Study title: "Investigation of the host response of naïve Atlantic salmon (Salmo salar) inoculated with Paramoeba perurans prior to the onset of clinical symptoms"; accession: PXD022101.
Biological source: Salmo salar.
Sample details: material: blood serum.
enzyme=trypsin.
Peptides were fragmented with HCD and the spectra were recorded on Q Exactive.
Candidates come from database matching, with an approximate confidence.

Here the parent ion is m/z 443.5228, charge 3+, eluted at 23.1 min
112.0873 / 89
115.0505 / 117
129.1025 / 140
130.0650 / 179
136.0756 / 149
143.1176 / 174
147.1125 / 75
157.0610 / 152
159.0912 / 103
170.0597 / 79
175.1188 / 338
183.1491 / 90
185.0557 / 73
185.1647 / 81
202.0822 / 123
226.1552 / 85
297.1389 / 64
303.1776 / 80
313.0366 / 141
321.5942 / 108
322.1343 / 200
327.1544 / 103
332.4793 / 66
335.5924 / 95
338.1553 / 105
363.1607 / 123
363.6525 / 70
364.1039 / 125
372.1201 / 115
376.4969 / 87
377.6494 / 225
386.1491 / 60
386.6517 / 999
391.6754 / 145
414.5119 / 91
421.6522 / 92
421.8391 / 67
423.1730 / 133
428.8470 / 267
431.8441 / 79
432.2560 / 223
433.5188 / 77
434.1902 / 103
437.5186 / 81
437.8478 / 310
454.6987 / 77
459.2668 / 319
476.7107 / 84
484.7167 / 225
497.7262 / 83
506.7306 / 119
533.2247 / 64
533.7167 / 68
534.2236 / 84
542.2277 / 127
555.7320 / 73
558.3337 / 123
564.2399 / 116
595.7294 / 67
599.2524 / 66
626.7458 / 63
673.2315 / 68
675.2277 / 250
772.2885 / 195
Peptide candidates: {"SNDWETVGVQR with a calcium ion in place of two protons (+37.947 Da) (unlocalised)": "90%"}
Protein: Venom factor isoform X1 (LOC106592053, A0ABM3DZ83)
Protein positions: 1133-1143
Measured neutral mass: 1327.547 Da
Ions assigned:
175.12	y(1) +R
303.18	y(2) +Q
459.27	y(4) +GV
558.33	y(5) +V
506.73	y(8)++ +WE[+37.9469]T
338.16	y(8)+++
564.24	y(9)++ +D
376.50	y(9)+++
414.51	y(10)+++ +N
202.08	b(2) +SN
497.73	y(8)-H2O++
555.73	y(9)-NH3++
185.06	b(2)-NH3
437.52	precursor-H2O+++
437.85	precursor-NH3+++
112.09	immonium R-NH3
159.09	immonium W